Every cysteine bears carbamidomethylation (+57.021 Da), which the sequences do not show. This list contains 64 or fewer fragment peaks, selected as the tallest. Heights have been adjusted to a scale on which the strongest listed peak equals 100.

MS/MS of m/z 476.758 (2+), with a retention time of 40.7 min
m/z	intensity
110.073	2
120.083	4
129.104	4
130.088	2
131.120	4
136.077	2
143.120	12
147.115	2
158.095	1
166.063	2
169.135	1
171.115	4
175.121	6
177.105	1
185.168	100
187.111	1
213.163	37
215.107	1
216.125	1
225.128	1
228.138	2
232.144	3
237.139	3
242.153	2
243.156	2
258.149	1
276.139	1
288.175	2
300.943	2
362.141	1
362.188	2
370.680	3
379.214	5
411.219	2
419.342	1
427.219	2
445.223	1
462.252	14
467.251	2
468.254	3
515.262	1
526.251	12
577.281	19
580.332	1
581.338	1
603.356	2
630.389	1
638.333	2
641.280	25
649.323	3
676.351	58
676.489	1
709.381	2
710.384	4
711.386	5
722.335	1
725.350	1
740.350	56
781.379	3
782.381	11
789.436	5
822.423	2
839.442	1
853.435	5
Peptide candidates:
#1 VIVDM[Oxidation]FGR (99%)
Elemental formula: C42H69N11O12S; Calculated mass: 951.4848 Da; Matched intensity: 78%; Cleavages seen: 7 of 7; Measured neutral mass: 951.501 Da
Annotated peaks: immonium F = 120.083 | y1-NH3 = 158.095 | y1 = 175.121 | a2 = 185.168 | VD-CO internal = 187.111 | b2 = 213.163 | VD internal = 215.107 | y2 = 232.144 | VDM[Oxidation] internal = 362.141 | y3-NH3 = 362.188 | y6(2+) = 370.680 | y3 = 379.214 | y7(2+) = 427.219 | y4-CH4SO = 462.252 | y4 = 526.251 | y5-CH4SO = 577.281 | y5 = 641.280 | y6-CH4SO = 676.351 | y6-H2O = 722.335 | y6 = 740.350 | y7-CH4SO = 789.436 | y7 = 853.435

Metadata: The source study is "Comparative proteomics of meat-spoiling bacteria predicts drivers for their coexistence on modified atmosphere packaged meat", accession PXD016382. Sample conditions: material: bacterial cells; medium: meat simulation medium; time: exponential growth phase. For digestion, trypsin was used. How were the spectra acquired? On Q Exactive HF-X, using HCD.